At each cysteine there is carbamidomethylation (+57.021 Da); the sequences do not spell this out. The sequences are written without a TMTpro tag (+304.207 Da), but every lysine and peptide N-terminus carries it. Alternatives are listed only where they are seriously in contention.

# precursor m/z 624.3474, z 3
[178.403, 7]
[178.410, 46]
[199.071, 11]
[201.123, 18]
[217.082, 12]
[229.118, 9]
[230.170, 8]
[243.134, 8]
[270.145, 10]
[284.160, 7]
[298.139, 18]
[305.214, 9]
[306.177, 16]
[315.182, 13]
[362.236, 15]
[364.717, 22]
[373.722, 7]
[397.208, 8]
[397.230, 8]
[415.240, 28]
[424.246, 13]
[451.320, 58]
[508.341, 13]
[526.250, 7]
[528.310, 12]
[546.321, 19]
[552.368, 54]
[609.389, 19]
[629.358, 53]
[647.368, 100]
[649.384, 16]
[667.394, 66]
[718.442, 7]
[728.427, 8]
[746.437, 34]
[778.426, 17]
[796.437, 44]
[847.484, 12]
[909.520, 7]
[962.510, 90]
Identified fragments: 199.071 = int. TD-H2O, 201.123 = int. TV, 217.082 = int. TD, 229.118 = int. DL, 243.134 = int. LE, 305.214 = cleaved tag, 362.236 = b1, 451.320 = y1, 528.310 = b3-H2O, 546.321 = b3, 552.368 = y2, 629.358 = b4-H2O, 647.368 = b4, 649.384 = y3-H2O, 667.394 = y3, 718.442 = a5, 728.427 = b5-H2O, 746.437 = b5, 778.426 = y4-H2O, 796.437 = y4, 847.484 = b6, 909.520 = y5, 962.510 = b7
Proposed peptides:
1. GPSTVTDLEDTK [99%]
Matched intensity: 73%
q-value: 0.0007
Protein's organism: Homo sapiens
Observed mass: 1870.020 Da

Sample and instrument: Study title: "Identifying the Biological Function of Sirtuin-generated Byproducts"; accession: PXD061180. Organism: Homo sapiens. Sample conditions: strain: HCT116; material: cell lysate; extract: soluble fraction after 48-58 °C heat gradient; multiplexed treatments: water control, O-acetyl-ADP-ribose, ADP-ribose, nicotinamide, NAD, AMP (1 mM each). Protein digestion was performed with trypsin. Instrument: Orbitrap Fusion Lumos; fragmentation: HCD.